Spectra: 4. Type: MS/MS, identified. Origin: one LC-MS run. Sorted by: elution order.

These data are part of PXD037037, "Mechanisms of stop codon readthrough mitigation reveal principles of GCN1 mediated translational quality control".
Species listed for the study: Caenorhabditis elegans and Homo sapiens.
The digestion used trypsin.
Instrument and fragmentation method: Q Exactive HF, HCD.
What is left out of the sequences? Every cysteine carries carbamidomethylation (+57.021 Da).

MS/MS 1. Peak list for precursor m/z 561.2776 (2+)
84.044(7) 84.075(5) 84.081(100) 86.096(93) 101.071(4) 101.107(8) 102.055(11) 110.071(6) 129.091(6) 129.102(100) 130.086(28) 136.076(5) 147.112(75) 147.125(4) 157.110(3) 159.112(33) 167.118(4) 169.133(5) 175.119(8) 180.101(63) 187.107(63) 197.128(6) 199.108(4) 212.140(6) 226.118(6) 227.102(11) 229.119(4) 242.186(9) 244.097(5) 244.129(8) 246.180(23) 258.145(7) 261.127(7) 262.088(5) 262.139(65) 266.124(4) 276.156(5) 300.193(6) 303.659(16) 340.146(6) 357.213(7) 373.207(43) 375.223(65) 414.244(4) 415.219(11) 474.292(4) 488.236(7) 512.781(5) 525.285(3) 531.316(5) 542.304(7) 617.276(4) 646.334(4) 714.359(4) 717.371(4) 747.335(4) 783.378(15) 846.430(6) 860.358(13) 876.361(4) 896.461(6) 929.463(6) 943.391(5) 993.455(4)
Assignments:
147.112 y1+ +K
246.180 y2+ +V
375.223 y3+ +E
474.292 y4+ +V
531.316 y5+ +G
646.334 y6+ +D
717.371 y7+ +A
846.430 y8+ +E
993.455 y9+ +M[Oxidation]
747.335 b7+
876.361 b8+ +E
129.102 y1-H2O+
130.086 y1-NH3+
357.213 y3-H2O+
212.140 b2-CH4SO+
101.107 a1+
84.044 imm. E-H2O
84.081 imm. K-NH3
102.055 imm. E
Best candidate: KM[Oxidation]EADGVEVK
Certainty: 99%
Likely interfering peptide: IM[Oxidation]NEEDPEK, 2+, precursor 560.74. Ions: b2+ 261.127, y2+ 276.156, y3+ 373.207, y4+ 488.236, y5+ 617.276, y7+ 860.358

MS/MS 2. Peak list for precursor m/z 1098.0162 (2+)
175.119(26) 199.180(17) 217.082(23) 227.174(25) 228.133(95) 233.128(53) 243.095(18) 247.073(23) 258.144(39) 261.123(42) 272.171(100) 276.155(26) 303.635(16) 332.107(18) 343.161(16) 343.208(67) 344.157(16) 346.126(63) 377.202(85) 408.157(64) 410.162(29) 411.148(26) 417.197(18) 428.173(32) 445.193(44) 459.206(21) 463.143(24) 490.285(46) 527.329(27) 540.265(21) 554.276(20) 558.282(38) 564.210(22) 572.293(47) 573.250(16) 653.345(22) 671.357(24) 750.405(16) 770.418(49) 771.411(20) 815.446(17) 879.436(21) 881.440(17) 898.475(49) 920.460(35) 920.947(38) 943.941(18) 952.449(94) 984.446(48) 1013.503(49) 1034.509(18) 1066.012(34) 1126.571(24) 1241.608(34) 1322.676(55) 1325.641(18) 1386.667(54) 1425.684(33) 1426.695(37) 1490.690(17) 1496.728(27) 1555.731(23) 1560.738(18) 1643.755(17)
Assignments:
276.155 y2+ +EK
377.202 y3+ +T
490.285 y4+ +L
750.405 y6+ +M[Oxidation]I
879.436 y7+ +E
1386.667 y11+
1560.738 y13+ +SS
984.446 y16++ +PYM[Oxidation]
228.133 b2+ +IN
258.144 y2-H2O+
815.446 y7-CH4SO+
1322.676 y11-CH4SO+
1496.728 y13-CH4SO+
952.449 y16-CH4SO++
1066.012 prec-CH4SO++
408.157 int. PYM[Oxidation]
Best candidate: INPYM[Oxidation]SSPCHIEM[Oxidation]ILTEK
Certainty: 90%

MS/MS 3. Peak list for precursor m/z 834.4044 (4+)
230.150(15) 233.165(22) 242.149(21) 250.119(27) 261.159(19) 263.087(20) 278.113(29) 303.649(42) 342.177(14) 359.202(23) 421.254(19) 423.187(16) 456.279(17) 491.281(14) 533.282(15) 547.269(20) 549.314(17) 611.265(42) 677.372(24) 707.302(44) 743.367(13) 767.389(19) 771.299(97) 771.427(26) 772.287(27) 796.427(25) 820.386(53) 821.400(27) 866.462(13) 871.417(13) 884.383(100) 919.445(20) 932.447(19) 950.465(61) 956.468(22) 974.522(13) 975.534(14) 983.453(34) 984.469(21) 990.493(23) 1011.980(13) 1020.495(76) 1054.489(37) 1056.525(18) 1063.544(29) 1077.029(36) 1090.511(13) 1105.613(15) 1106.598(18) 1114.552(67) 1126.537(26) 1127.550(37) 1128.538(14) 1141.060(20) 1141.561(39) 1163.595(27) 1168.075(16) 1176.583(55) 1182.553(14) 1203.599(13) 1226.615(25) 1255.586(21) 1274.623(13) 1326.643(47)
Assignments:
423.187 y3+ +M[Oxidation]EK
611.265 y5+ +ST
771.299 y6+ +C
884.383 y7+ +L
983.453 y8+ +V
1054.489 y9+ +A
1182.553 y10+ +Q
421.254 b4+
549.314 b5+ +Q
677.372 b6+ +Q
950.465 b9+ +GSE
956.468 b17++
1020.495 b18++ +Q
1077.029 b19++ +L
1141.060 b20++ +Q
1176.583 b21++ +A
547.269 y5-CH4SO+
707.302 y6-CH4SO+
820.386 y7-CH4SO+
990.493 y9-CH4SO+
932.447 b9-H2O+
1011.980 b18-NH3++
1168.075 b21-NH3++
242.149 int. QL
1141.561 b20++ M+1
Best candidate: LGLHQQGSEPSYLDRTEQLQAVLCSTM[Oxidation]EK
Certainty: 90%

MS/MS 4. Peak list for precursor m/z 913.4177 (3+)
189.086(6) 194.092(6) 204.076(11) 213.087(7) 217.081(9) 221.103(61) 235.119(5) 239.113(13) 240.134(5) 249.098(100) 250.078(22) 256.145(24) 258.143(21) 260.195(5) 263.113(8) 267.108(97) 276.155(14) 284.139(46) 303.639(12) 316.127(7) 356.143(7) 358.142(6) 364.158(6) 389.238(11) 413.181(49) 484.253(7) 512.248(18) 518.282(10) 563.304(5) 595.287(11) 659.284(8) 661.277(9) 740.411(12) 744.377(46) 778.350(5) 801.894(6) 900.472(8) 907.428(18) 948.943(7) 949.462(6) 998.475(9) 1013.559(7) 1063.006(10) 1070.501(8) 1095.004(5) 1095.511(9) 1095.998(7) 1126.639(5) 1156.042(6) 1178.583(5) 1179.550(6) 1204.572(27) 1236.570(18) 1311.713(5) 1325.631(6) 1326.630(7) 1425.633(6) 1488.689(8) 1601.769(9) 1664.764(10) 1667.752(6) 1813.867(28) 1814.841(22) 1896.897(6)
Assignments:
276.155 y2+ +EK
389.238 y3+ +I
518.282 y4+ +E
744.377 y6+ +PE
1178.583 y9+ +YRD
1325.631 y10+ +F
1488.689 y11+ +Y
1601.769 y12+ +L
1813.867 y14+ +PD
907.428 y14++
1095.004 y17++ +EVM[Oxidation]
1236.570 y19++ +PW
267.108 b2+ +EH
364.158 b3+ +P
778.350 b6+ +WEV
258.143 y2-H2O+
998.475 y8-NH3+
1896.897 y15-CH4SO+
1063.006 y17-CH4SO++
1179.550 y18-NH3++
1204.572 y19-CH4SO++
249.098 b2-H2O+
661.277 b5-H2O+
239.113 a2+
213.087 int. PD
235.119 int. HP
256.145 int. PW-CO
284.139 int. PW
316.127 int. WE
356.143 int. PEE
413.181 int. PWE
512.248 int. PWEV
659.284 int. PWEVM[Oxidation]
1095.511 y17++ M+1
1326.630 y10+ M+1
Best candidate: EHPWEVM[Oxidation]PDLYFYRDPEEIEK
Certainty: 99%